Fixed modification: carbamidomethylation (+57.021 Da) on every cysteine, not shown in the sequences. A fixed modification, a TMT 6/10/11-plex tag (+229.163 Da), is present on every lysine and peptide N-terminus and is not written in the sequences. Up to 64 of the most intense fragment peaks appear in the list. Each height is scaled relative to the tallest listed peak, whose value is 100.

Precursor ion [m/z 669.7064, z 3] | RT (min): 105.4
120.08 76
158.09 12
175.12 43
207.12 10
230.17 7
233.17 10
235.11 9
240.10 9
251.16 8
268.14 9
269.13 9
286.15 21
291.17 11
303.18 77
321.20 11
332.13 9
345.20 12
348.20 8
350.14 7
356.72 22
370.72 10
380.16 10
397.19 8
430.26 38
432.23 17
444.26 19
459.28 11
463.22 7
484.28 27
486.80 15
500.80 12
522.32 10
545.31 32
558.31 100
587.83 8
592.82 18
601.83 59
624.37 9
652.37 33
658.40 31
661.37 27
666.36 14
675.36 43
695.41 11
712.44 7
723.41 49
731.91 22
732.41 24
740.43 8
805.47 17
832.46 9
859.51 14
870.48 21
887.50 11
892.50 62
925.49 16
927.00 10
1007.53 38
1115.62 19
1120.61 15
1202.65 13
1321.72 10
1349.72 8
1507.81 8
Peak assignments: 558.31 is b8(2+), 303.18 is y2, 120.08 is F immonium, 892.50 is y7, 601.83 is b9(2+), 723.41 is b5-17, 675.36 is b10(2+), 175.12 is y1, 1007.53 is y8, 652.37 is b4-17, 545.31 is y4, 658.40 is y5, 484.28 is b2-17, 732.41 is b11(2+) iso1, 731.91 is b11(2+), 286.15 is y2-17, 870.48 is b6-17, 1115.62 is b8, 444.26 is b6(2+), 592.82 is b9-18(2+), 432.23 is y3, 805.47 is y6, 1120.61 is y9, 666.36 is b10-18(2+), 859.51 is a6, 1202.65 is b9, 158.09 is y1-17, 345.20 is b1, 500.80 is b7(2+), 291.17 is b3-17(2+), 887.50 is b6, 1321.72 is a10, 370.72 is b5(2+), 207.12 is internal SF-28, 332.13 is internal DSF-18, 235.11 is internal SF, 1349.72 is b10, 251.16 is b2(2+), 348.20 is internal SFL, 740.43 is b5, 230.17 is cleaved tag, 350.14 is internal DSF, 712.44 is a5, 463.22 is internal FLDS
What it could be:
#1 DRPAAFLDSFLIEQR [99%]
Modifications: only the fixed ones
Calculated monoisotopic mass: 2006.0788 Da
Error: +9.2 ppm
Share of listed intensity explained: 80%
Backbone bonds with an ion: 12 of 14
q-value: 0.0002
Protein match: Carbon monoxide dehydrogenase (Dhaf_2798, B8FXA3)
Organism: Desulfitobacterium hafniense
Measured neutral mass: 2006.097 Da

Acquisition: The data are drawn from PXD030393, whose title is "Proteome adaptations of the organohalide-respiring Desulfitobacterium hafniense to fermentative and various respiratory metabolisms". Sample from Desulfitobacterium hafniense DCB-2. Experimental condition: strain: DCB-2; material: cells; extract: OFF-Gel peptide fraction; fraction: 01. The protease here was trypsin. Fragmentation by HCD; spectra measured on Orbitrap Fusion Lumos.